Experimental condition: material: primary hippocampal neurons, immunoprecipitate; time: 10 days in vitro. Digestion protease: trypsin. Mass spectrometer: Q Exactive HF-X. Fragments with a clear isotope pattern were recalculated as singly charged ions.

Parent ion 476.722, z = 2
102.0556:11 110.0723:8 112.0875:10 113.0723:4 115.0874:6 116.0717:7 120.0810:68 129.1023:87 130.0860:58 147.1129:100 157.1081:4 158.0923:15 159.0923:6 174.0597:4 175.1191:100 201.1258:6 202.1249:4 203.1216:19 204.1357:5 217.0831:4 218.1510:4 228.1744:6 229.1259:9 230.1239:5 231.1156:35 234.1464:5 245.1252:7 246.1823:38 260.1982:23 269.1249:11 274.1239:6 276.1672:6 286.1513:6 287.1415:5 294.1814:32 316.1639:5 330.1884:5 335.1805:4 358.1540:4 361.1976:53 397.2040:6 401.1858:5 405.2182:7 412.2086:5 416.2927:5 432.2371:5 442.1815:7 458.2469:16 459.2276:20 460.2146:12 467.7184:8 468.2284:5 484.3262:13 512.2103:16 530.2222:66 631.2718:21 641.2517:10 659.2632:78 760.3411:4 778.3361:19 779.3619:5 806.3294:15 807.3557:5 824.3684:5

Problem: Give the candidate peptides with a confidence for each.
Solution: EREDEFK
How sure: 99%

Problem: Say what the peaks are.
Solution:
y1 147.1129
y1-H2O 129.1023
b5 659.2632
immonium F 120.0810
b4 530.2222
y1-NH3 130.0860
y2 294.1814
a5 631.2718
a6 778.3361
b4-H2O 512.2103
b6 806.3294
a1 102.0556
b2-NH3 269.1249
immonium R-NH3 112.0875
b5-H2O 641.2517
precursor-H2O++ 467.7184
y3-H2O 405.2182
b2 286.1513

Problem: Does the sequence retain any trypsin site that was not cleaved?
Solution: n = 1; after R2.